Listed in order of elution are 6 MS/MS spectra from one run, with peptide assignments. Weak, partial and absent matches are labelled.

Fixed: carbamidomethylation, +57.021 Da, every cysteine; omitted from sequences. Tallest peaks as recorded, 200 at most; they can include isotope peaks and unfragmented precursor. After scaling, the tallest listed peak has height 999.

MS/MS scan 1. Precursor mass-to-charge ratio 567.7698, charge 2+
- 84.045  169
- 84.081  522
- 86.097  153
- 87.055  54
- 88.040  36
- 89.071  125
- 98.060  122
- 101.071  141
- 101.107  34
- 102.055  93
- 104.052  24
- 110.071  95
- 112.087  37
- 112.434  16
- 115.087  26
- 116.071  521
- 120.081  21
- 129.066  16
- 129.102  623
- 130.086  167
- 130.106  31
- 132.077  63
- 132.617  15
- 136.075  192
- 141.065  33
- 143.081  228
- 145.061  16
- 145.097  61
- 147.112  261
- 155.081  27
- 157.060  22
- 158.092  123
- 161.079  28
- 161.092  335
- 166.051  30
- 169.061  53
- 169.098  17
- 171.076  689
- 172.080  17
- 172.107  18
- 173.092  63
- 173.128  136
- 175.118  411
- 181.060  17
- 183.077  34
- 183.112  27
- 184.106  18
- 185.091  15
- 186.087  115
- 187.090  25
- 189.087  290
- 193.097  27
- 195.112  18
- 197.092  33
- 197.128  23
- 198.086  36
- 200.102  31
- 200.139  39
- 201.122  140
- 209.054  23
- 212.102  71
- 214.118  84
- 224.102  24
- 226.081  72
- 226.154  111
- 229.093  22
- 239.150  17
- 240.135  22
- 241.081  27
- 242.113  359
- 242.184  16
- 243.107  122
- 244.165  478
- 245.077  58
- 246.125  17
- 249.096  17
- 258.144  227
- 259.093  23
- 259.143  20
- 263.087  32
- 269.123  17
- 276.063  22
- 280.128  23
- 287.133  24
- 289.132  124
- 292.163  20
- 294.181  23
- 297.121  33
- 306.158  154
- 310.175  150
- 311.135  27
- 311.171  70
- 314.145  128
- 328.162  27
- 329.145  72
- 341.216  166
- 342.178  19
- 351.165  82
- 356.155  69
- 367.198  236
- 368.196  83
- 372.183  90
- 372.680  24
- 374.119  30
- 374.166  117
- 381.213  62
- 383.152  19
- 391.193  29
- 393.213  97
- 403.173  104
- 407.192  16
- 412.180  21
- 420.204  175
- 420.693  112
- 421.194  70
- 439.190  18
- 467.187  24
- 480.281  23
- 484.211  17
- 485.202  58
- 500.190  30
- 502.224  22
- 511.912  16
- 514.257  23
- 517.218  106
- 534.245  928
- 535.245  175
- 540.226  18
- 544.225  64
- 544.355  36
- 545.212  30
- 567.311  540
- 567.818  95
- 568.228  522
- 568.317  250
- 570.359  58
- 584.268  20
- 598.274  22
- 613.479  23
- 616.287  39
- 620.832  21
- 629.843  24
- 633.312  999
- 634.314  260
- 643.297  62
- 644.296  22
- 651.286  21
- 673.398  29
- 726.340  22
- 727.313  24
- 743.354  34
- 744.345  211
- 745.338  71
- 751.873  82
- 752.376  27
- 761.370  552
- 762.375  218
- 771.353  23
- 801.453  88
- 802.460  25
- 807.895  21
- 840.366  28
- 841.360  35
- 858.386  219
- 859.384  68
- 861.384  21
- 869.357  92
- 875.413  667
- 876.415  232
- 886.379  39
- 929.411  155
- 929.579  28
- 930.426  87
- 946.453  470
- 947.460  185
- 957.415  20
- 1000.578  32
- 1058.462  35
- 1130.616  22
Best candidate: STANQVNNMR, probability 99%
Mods: none; Bonds covered: 8 of 9; Protein's organism: Mytilus edulis; Measured neutral mass: 1133.525 Da
Interpreted peaks:
  84.045 Q-NH3 immonium
  87.055 N immonium
  101.071 Q immonium
  104.052 M immonium
  112.087 R-NH3 immonium
  145.097 int(TA-CO)
  155.081 int(TA-H2O)
  158.092 y1-NH3
  161.092 a2
  171.076 b2-H2O
  172.080 b2-H2O M+1
  173.092 int(TA)
  175.118 y1
  186.087 int(AN)
  187.090 int(AN) M+1
  189.087 b2
  214.118 int(VN)
  229.093 int(NN)
  242.113 b3-H2O
  243.107 int(NQ)
  269.123 int(TAN-H2O)
  287.133 int(TAN)
  289.132 y2-NH3
  306.158 y2
  314.145 int(ANQ)
  328.162 int(VNN)
  342.178 int(NQV)
  356.155 b4-H2O
  374.166 b4
  403.173 y3-NH3
  420.204 y3
  484.211 b5-H2O
  485.202 b5-NH3
  502.224 b5
  517.218 y4-NH3
  534.245 y4
  535.245 y4 M+1
  584.268 b6-NH3
  616.287 y5-NH3
  633.312 y5
  634.314 y5 M+1
  744.345 y6-NH3
  761.370 y6
  762.375 y6 M+1
  858.386 y7-NH3
  859.384 y7-NH3 M+1
  875.413 y7
  876.415 y7 M+1
  946.453 y8
  947.460 y8 M+1

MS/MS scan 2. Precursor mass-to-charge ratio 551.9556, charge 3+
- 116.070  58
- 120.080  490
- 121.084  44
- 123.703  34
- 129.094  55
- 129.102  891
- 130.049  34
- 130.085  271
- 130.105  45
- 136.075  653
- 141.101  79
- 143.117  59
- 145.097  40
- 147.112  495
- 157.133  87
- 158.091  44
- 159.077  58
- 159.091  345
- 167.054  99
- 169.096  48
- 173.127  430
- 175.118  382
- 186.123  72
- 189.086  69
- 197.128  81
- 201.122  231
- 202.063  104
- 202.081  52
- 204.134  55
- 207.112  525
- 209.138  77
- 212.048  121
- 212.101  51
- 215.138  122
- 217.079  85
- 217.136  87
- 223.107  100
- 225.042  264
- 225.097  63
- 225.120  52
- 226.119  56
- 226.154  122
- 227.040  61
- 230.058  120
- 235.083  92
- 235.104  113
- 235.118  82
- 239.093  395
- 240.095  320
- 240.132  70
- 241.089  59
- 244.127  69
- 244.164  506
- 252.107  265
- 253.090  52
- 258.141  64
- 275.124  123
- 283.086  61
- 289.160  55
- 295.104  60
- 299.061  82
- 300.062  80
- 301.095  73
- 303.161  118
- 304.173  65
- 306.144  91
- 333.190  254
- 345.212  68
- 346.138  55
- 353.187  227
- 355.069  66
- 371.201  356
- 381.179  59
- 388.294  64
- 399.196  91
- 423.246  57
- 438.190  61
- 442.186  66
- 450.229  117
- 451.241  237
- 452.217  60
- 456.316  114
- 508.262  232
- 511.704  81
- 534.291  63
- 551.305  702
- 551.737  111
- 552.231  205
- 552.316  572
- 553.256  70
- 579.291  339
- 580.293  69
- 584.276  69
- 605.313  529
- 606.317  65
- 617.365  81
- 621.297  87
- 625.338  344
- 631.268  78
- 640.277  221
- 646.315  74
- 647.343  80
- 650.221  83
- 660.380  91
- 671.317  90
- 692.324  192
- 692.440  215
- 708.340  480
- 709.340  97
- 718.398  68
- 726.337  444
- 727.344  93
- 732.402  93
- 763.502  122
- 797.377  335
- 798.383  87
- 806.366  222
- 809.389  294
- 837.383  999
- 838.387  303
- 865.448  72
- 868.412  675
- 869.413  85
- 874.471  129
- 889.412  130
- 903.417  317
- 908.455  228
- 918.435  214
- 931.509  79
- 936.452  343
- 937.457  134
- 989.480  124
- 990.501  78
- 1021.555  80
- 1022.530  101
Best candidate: RFFQEEVLPHHSK, probability 99%
Mods: none; Bonds covered: 10 of 12; Measured neutral mass: 1652.845 Da
Interpreted peaks:
  120.080 F immonium
  121.084 F immonium M+1
  129.102 y1-H2O
  130.085 y1-NH3
  130.105 y1-H2O M+1
  147.112 y1
  303.161 y5²⁺
  304.173 b2
  353.187 y3-H2O
  371.201 y3
  423.246 a3
  451.241 b3
  508.262 y4
  551.305 a4
  579.291 b4
  580.293 b4 M+1
  605.313 y5
  606.317 y5 M+1
  708.340 b5
  709.340 b5 M+1
  718.398 y6
  809.389 a6
  837.383 b6
  838.387 b6 M+1
  908.455 a7
  918.435 b7-H2O
  936.452 b7
  937.457 b7 M+1

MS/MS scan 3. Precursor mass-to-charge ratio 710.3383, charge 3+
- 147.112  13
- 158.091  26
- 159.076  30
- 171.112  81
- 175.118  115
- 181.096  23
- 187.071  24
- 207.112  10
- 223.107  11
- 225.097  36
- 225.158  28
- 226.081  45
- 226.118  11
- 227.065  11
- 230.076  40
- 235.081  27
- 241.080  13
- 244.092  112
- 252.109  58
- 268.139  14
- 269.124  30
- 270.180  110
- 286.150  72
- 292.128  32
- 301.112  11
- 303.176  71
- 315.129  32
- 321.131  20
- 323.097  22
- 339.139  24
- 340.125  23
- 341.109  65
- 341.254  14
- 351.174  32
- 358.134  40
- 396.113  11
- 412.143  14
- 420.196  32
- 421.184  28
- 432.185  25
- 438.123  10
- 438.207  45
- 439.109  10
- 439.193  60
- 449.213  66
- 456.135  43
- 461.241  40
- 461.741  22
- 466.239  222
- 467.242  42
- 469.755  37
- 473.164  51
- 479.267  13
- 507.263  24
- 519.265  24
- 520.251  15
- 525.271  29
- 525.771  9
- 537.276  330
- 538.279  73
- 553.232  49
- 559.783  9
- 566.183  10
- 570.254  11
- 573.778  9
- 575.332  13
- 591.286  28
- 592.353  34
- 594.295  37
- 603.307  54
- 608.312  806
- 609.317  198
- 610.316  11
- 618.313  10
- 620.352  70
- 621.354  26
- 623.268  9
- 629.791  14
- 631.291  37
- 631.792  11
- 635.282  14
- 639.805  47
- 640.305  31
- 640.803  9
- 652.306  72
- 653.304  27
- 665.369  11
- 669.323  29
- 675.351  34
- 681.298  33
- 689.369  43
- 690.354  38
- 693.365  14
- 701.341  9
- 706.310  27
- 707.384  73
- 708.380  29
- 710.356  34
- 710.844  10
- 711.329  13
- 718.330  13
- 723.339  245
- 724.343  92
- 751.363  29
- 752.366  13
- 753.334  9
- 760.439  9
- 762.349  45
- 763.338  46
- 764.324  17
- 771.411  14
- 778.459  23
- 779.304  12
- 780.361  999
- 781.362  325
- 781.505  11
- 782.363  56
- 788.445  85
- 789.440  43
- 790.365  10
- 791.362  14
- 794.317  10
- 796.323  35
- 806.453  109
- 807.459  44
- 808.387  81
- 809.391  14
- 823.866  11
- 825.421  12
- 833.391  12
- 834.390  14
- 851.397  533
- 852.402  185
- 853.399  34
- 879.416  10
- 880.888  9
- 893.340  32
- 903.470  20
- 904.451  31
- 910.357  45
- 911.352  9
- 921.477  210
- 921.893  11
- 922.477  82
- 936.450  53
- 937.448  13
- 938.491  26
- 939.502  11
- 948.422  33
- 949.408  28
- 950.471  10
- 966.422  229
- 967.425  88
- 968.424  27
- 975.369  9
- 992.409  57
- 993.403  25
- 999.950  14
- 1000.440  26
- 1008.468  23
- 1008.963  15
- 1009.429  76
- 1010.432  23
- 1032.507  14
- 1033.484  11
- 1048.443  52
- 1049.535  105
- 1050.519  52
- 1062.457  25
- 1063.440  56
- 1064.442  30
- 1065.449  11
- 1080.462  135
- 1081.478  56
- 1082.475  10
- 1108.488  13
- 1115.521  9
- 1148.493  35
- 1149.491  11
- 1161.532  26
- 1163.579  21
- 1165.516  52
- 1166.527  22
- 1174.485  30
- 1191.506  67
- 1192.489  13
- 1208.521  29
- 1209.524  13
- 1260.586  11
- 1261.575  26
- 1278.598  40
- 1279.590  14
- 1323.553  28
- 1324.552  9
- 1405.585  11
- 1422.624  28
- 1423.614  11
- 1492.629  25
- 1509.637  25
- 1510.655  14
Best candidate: LGVVNHSVDQNDAGDAAYQR, probability 99%
Mods: none; Bonds covered: 19 of 19; Protein's organism: Mytilus edulis; Measured neutral mass: 2127.993 Da
Interpreted peaks:
  158.091 y1-NH3
  159.076 int(DA-CO)
  171.112 b2
  175.118 y1
  187.071 int(DA)
  225.097 int(HS)
  230.076 int(ND)
  244.092 int(DQ)
  252.109 int(NH)
  270.180 b3
  286.150 y2-NH3
  292.128 int(YQ)
  301.112 int(NDA)
  303.176 y2
  315.129 int(AGDA)
  321.131 int(NHS-H2O)
  339.139 int(NHS)
  351.174 int(VNH)
  358.134 int(DQN)
  438.207 int(VNHS)
  439.193 int(HSVD)
  449.213 y3-NH3
  461.241 b9²⁺
  461.741 b9²⁺ M+1
  466.239 y3
  467.242 y3 M+1
  473.164 int(DQND)
  519.265 y4-H2O
  520.251 y4-NH3
  525.271 b10²⁺
  525.771 b10²⁺ M+1
  537.276 y4
  538.279 y4 M+1
  573.778 b11-NH3²⁺
  591.286 y5-NH3
  592.353 a6
  608.312 y5
  609.317 y5 M+1
  610.316 y5 M+2
  620.352 b6
  621.354 b6 M+1
  631.291 b12-NH3²⁺
  631.792 b12-NH3²⁺ M+1
  639.805 b12²⁺
  640.305 b12²⁺ M+1
  640.803 b12²⁺ M+2
  689.369 b7-H2O
  690.354 b7-NH3
  706.310 y6-NH3
  707.384 b7
  723.339 y6
  724.343 y6 M+1
  762.349 y7-H2O
  763.338 y7-NH3
  778.459 a8
  780.361 y7
  781.362 y7 M+1
  782.363 y7 M+2
  788.445 b8-H2O
  806.453 b8
  807.459 b8 M+1
  823.866 y15²⁺
  833.391 y8-H2O
  851.397 y8
  852.402 y8 M+1
  853.399 y8 M+2
  880.888 y16²⁺
  903.470 b9-H2O
  904.451 b9-NH3
  921.477 b9
  921.893 y17-NH3²⁺
  922.477 b9 M+1
  948.422 y9-H2O
  949.408 y9-NH3
  966.422 y9
  967.425 y9 M+1
  968.424 y9 M+2
  999.950 y19-NH3²⁺
  1008.468 y19²⁺
  1008.963 y19²⁺ M+1
  1032.507 b10-NH3
  1049.535 b10
  1062.457 y10-H2O
  1063.440 y10-NH3
  1064.442 y10-NH3 M+1
  1065.449 y10-NH3 M+2
  1080.462 y10
  1163.579 b11
  1191.506 y11-NH3
  1208.521 y11
  1209.524 y11 M+1
  1260.586 b12-H2O
  1261.575 b12-NH3
  1278.598 b12
  1323.553 y12
  1324.552 y12 M+1
  1405.585 y13-NH3
  1422.624 y13
  1492.629 y14-NH3
  1509.637 y14
Likely also present: YPLNSEDPTTER, 2+, precursor 711.33. Ions: y5 603.307, y6 718.330, y9 1048.443, y10 1161.532

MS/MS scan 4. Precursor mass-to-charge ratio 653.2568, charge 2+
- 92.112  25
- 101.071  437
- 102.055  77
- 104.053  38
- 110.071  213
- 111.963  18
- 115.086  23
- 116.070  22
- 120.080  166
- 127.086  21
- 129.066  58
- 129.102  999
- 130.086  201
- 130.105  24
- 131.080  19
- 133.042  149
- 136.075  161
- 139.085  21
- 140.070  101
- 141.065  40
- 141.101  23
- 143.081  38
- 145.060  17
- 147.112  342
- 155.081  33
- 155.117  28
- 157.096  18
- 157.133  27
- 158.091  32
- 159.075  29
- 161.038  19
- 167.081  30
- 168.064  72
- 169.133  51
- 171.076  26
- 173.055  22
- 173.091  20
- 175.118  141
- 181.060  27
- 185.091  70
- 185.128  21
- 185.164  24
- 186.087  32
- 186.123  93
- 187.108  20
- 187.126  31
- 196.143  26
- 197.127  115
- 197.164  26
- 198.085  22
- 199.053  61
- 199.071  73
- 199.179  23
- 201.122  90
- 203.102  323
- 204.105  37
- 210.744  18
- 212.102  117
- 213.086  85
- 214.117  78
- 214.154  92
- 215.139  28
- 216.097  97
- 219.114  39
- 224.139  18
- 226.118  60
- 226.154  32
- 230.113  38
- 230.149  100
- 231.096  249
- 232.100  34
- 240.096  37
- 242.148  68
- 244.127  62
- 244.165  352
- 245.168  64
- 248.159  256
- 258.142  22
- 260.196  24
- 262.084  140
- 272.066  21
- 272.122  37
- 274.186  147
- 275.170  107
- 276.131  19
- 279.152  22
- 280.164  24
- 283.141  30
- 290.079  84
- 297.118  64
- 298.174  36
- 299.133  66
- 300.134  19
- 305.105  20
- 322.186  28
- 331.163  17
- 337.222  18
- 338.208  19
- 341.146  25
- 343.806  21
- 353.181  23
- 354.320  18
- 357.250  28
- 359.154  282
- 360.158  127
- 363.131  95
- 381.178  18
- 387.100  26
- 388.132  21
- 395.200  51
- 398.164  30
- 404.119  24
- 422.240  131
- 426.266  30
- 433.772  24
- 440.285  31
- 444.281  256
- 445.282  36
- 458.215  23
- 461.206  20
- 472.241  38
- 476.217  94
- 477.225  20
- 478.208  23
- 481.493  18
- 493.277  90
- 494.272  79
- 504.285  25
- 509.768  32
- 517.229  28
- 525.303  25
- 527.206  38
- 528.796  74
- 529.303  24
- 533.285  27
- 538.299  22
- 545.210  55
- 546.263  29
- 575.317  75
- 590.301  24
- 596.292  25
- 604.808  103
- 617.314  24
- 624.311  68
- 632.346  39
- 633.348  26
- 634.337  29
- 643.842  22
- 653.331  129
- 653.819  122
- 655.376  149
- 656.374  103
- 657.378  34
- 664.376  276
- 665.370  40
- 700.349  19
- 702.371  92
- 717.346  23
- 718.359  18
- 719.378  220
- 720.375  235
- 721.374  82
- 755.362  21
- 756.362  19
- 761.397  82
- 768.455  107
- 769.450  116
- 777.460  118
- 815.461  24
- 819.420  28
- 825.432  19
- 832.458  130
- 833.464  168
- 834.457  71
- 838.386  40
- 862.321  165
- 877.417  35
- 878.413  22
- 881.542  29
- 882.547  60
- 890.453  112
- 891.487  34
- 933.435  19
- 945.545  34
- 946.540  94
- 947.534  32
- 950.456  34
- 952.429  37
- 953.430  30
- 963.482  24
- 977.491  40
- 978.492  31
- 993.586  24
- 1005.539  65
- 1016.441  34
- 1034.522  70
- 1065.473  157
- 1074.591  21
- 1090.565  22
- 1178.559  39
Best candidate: CENM(ox)MMAFGAK, probability 50%; alternatively CENMM(ox)MAFGAK, probability 35%
The doubt is over which residue is modified.
Protein's organism: Mytilus edulis; Measured neutral mass: 1304.499 Da
Interpreted peaks, assuming the first:
  102.055 E immonium
  104.053 M immonium
  120.080 F immonium
  129.102 y1-H2O
  130.086 y1-NH3
  130.105 y1-H2O M+1
  133.042 a1
  147.112 y1
  201.122 y2-NH3
  258.142 y3-NH3
  262.084 a2
  272.066 b2-H2O
  275.170 y3
  290.079 b2
  387.100 b3-NH3
  404.119 b3
  422.240 y4
  493.277 y5
  624.311 y6
  755.362 y7
  756.362 y7 M+1
  838.386 y8-CH4SO
  952.429 y9-CH4SO
  953.430 y9-CH4SO M+1
  1016.441 y9

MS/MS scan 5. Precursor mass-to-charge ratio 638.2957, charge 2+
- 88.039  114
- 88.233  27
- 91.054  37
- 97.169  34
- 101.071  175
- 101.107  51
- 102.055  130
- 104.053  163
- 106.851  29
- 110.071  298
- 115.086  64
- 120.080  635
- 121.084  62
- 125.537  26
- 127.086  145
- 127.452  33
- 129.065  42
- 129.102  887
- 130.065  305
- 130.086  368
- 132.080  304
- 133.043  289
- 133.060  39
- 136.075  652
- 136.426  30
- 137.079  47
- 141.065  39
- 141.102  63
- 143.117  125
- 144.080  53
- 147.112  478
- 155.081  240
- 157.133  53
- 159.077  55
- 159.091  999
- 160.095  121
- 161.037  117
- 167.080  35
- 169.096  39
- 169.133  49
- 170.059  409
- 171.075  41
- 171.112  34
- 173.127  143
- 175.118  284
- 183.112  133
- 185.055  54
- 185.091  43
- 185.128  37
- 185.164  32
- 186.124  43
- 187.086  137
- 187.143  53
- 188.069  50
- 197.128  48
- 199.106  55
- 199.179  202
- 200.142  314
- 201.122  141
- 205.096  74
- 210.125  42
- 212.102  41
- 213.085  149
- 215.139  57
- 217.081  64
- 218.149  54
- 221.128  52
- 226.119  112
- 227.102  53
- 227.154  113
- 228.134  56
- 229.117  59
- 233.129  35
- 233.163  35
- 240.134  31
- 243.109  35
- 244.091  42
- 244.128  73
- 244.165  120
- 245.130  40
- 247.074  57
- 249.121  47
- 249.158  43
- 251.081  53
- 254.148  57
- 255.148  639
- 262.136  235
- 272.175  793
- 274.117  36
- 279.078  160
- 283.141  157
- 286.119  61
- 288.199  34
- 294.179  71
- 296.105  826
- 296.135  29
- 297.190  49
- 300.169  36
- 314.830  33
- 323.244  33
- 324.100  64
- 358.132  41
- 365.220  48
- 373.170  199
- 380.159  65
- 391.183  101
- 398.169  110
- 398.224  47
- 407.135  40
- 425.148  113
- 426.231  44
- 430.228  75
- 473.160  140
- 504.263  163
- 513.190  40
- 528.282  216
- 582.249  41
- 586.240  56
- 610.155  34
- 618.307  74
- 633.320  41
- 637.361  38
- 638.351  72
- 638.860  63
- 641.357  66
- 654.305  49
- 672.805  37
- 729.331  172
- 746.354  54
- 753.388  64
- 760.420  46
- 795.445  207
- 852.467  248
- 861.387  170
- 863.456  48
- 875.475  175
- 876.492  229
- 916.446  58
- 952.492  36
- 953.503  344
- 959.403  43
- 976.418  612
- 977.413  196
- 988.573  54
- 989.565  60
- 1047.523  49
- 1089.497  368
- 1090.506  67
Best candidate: WLDDQNLEDK, probability 99%
Mods: none; Bonds covered: 9 of 9; Protein's organism: Mytilus edulis; Measured neutral mass: 1274.577 Da
Interpreted peaks:
  88.039 D immonium
  101.071 Q immonium
  101.107 K immonium
  102.055 E immonium
  129.102 y1-H2O
  130.086 y1-NH3
  147.112 y1
  159.091 W immonium
  160.095 W immonium M+1
  244.128 y2-H2O
  262.136 y2
  272.175 a2
  300.169 b2
  358.132 int(DQN)
  373.170 y3-H2O
  391.183 y3
  473.160 int(DDQN)
  504.263 y4
  618.307 y5
  729.331 y6-NH3
  746.354 y6
  861.387 y7
  959.403 y8-NH3
  976.418 y8
  977.413 y8 M+1
  1089.497 y9
  1090.506 y9 M+1

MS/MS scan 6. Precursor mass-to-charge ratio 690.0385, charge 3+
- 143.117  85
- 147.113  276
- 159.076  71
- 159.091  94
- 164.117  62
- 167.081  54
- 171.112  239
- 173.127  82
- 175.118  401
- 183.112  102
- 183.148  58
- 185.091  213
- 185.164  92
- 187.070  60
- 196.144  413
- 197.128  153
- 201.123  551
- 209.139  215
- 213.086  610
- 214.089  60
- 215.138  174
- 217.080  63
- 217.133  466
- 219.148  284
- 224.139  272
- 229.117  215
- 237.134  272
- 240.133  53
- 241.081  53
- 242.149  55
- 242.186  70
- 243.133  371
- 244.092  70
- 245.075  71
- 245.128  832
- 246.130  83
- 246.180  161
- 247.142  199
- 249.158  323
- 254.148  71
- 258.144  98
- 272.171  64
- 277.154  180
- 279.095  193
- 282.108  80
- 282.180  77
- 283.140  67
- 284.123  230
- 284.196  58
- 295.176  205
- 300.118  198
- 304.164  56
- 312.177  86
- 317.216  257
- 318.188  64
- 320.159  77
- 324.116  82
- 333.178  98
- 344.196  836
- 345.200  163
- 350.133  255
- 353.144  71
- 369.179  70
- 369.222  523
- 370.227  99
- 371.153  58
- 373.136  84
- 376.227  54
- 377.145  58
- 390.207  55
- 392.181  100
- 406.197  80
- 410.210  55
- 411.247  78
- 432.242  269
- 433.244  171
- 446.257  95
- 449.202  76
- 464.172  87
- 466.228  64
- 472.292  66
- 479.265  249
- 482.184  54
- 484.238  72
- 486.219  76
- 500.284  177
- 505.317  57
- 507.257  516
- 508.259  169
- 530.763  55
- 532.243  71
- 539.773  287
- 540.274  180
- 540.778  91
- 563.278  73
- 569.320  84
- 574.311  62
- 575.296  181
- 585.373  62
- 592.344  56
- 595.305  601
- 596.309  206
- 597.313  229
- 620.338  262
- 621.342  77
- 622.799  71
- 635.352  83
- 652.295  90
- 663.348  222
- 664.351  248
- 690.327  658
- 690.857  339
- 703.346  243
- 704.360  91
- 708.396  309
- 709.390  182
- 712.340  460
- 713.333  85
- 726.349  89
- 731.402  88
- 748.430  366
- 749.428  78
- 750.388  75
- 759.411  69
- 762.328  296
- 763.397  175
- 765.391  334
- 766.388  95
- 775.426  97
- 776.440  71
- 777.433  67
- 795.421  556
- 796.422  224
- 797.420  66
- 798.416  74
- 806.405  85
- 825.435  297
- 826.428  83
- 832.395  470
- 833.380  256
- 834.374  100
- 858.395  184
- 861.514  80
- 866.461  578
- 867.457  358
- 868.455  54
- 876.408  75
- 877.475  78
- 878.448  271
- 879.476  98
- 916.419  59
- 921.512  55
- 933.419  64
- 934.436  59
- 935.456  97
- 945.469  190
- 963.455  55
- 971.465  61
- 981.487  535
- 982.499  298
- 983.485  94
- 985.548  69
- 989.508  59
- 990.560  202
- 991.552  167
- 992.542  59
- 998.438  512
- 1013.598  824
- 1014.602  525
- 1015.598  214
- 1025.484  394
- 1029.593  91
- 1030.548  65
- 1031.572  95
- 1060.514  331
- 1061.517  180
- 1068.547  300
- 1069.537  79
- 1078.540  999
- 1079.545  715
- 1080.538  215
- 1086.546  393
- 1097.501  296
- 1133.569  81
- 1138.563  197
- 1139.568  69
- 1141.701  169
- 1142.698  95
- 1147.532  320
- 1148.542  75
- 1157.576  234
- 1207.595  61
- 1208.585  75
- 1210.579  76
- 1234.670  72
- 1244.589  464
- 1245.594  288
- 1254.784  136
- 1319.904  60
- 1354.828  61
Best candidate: IKPFVYIEPDASLYDAVK, probability 99%
Mods: none; Bonds covered: 14 of 17; Protein's organism: Mytilus edulis; Measured neutral mass: 2067.094 Da
Interpreted peaks:
  147.113 y1
  242.186 b2
  246.180 y2
  284.123 int(PDA)
  317.216 y3
  344.196 int(PFV)
  345.200 int(PFV) M+1
  350.133 int(YDA)
  371.153 int(PDAS)
  392.181 int(LYD)
  406.197 int(YIE)
  432.242 y4
  449.202 int(YDAV)
  472.292 int(KPFV)
  484.238 int(PDASL)
  507.257 int(PFVY)
  508.259 int(PFVY) M+1
  530.763 y10-H2O²⁺
  539.773 y10²⁺
  540.274 y10²⁺ M+1
  540.778 y10²⁺ M+2
  585.373 b5
  595.305 y5
  596.309 y5 M+1
  620.338 int(PFVYI)
  621.342 int(PFVYI) M+1
  708.396 y6
  731.402 b6-NH3
  748.430 b6
  749.428 b6 M+1
  795.421 y7
  796.422 y7 M+1
  797.420 y7 M+2
  861.514 b7
  866.461 y8
  867.457 y8 M+1
  868.455 y8 M+2
  981.487 y9
  990.560 b8
  1060.514 y10-H2O
  1061.517 y10-H2O M+1
  1078.540 y10
  1079.545 y10 M+1
  1207.595 y11
Likely also present: HVVNFDLPSDIEEYVHR, 3+, precursor 690.34. Ions: y1 175.118, b2 237.134, y2 312.177, y3 411.247, y4 574.311, b5 597.313, y5 703.346, b6 712.340, y6 832.395, y7 945.469, y9 1147.532, y10 1244.589

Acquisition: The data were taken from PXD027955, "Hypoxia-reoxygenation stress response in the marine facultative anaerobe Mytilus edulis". Sampled organism(s): Mytilus edulis. Sample conditions: material: digestive gland mitochondria; extract: phosphoprotein enrichment; treatment: hypoxia-reoxygenation (10 min anoxia, 15 min reoxygenation). Digestion enzyme: trypsin. Tandem mass spectra were obtained on Q Exactive.